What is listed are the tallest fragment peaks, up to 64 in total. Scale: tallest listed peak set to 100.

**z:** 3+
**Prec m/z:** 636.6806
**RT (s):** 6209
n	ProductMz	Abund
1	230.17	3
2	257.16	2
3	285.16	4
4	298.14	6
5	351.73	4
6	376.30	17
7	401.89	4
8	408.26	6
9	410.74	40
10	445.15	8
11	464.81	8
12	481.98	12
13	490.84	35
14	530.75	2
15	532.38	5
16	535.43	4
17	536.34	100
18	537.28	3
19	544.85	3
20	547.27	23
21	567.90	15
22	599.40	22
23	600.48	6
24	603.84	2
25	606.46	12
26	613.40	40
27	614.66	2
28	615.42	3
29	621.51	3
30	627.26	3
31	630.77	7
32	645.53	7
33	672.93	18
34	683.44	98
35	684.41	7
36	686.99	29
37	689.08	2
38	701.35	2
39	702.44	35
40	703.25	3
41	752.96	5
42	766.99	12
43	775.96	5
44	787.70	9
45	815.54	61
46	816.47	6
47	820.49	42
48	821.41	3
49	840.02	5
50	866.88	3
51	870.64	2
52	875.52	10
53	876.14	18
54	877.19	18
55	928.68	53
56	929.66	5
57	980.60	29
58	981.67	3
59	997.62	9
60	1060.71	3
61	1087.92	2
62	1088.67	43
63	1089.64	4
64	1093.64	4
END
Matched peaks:
y1 376.30
b6^2 408.26
y4^2 410.74
b7^2 464.81
y5^2 490.84
b3 532.38
y2 536.34
y2 iso1 537.28
b8^2 544.85
y6^2 547.27
y7^2 603.84
b9^2 613.40
b4 645.53
y3 683.44
b10^2 686.99
y9^2 689.08
b5 702.44
b5 iso1 703.25
b11^2 766.99
y11-H2O^2 787.70
b6 815.54
b6 iso1 816.47
y4 820.49
y4 iso1 821.41
b7 928.68
b7 iso1 929.66
y5 980.60
y5 iso1 981.67
b8 1088.67
b8 iso1 1089.64
y6 1093.64
Best hit: (+229.16)-SQSLGIIC(+57.02)HFC(+57.02)K(+229.16)
Confidence in the match: 0.99
Chemical formula: C78[13C]8H140N20[15N]2O22S2 | Bond coverage: 9 of 11 | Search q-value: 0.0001 | Source protein: Zinc finger MYM-type protein 2 (ZMYM2, Q9UBW7) | Organism: Homo sapiens

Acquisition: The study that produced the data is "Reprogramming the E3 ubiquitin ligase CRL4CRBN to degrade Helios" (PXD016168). Species of origin: Homo sapiens. Experimental condition: run type: fraction series; strain: Jurkat; material: cells; health: T-cell acute lymphoblastic leukemia cell line; time: 4 hours; tmt channels: vehicle (DMSO) x3, ALV1 1 µM, ALV2 1 µM; fraction: 17. Digestion enzyme: trypsin. MS/MS on Orbitrap Fusion Lumos, fragmentation by CID. Fragments were measured at unit resolution, so match them within 0.5 m/z.